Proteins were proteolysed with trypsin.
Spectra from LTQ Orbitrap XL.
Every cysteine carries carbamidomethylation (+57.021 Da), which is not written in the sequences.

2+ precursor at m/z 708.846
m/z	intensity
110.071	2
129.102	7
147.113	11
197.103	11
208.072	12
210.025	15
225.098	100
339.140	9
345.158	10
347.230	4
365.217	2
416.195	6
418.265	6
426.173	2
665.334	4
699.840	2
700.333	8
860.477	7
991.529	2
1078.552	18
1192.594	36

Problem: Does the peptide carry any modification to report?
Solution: No modifications to list.

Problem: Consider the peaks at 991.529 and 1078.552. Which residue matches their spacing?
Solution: gap=87.023; residue=serine (S); residue mass=87.032

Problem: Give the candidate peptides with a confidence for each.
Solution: SHNSMNSLQASLK
Reliability: firm, 99%

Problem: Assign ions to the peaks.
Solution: {"y1": 147.11, "y3": 347.23, "y4": 418.27, "y8": 860.48, "y9": 991.53, "y10": 1078.55, "y11": 1192.59, "y12++": 665.33, "b2": 225.10, "b3": 339.14, "b4": 426.17, "y1-H2O": 129.10, "y7-NH3++": 365.22, "a2": 197.10, "precursor-H2O++": 699.84, "precursor-NH3++": 700.33, "imm(H)": 110.07}

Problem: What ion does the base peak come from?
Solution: Assignment for m/z 225.098: b2, i.e. the first 2 residues (SH), charge 1+.

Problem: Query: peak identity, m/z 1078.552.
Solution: The ion at m/z 1078.552 is y10, corresponding to the last 10 residues (SMNSLQASLK), charge 1+.

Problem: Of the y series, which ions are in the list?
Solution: y1, y3, y4, y8, y9, y10, y11 and y12.

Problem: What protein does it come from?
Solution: Imelysin-like domain-containing protein (PP_0909, Q88PE1), residues 248 to 260.